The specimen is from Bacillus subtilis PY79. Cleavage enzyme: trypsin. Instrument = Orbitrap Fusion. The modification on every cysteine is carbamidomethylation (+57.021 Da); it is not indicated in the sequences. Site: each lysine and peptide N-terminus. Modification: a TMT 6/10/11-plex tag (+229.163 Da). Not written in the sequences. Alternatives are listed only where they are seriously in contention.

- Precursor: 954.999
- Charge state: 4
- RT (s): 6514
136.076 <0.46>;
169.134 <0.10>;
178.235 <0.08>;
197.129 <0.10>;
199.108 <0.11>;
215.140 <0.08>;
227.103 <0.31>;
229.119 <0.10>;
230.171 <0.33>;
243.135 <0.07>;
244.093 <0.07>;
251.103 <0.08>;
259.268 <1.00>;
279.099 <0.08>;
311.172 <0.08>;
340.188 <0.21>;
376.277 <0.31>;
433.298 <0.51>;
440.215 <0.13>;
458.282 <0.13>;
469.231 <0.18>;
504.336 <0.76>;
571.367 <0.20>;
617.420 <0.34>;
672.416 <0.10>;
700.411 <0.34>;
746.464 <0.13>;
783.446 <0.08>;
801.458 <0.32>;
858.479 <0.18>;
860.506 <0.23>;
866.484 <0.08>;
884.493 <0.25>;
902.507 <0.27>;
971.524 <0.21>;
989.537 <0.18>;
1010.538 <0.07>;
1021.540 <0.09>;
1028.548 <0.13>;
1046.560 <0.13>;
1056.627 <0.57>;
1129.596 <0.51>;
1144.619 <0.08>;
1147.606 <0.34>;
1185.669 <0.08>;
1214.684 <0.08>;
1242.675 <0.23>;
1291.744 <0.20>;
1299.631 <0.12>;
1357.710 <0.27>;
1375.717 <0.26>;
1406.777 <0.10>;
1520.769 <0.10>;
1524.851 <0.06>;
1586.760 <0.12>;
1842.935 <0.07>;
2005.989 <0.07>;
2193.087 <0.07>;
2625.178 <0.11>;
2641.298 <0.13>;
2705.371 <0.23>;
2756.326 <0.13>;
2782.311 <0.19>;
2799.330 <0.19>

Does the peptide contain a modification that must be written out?
None.

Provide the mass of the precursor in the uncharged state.
A neutral mass of 3815.967 Da follows from (m/z − 1.00728) × 4.

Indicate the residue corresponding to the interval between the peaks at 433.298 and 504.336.
The spacing of 71.038 matches alanine (A), whose residue mass is 71.037.

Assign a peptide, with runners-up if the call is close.
- DIIETTSGTIDYVELYSYPELEPVNEIAGK | confident

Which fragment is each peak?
[(376.28, "y1"), (433.30, "y2"), (504.34, "y3"), (617.42, "y4"), (746.46, "y5"), (860.51, "y6"), (1056.63, "y8"), (1185.67, "y9"), (1524.85, "y12"), (458.28, "b2"), (571.37, "b3"), (700.41, "b4"), (801.46, "b5"), (902.51, "b6"), (989.54, "b7"), (1046.56, "b8"), (1147.61, "b9"), (1375.72, "b11"), (783.45, "b5-H2O"), (884.49, "b6-H2O"), (971.52, "b7-H2O"), (1028.55, "b8-H2O"), (1129.60, "b9-H2O"), (1242.68, "b10-H2O"), (1357.71, "b11-H2O"), (1520.77, "b12-H2O"), (672.42, "a4"), (169.13, "int(PV-CO)"), (197.13, "int(PV)"), (199.11, "int(PE-CO)"), (215.14, "int(TI)"), (227.10, "int(PE)"), (229.12, "int(ID)"), (243.14, "int(IE)"), (244.09, "int(NE)"), (251.10, "int(YS)"), (279.10, "int(DY)"), (311.17, "int(PVN)"), (340.19, "int(PEL)"), (440.22, "int(EPVN)"), (469.23, "int(PELE)"), (136.08, "imm. Y"), (230.17, "intact tag")]

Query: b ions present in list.
b2, b3, b4, b5, b6, b7, b8, b9 and b11.

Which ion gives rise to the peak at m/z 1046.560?
The ion at m/z 1046.560 is b8, corresponding to the first 8 residues (DIIETTSG), charge 1+.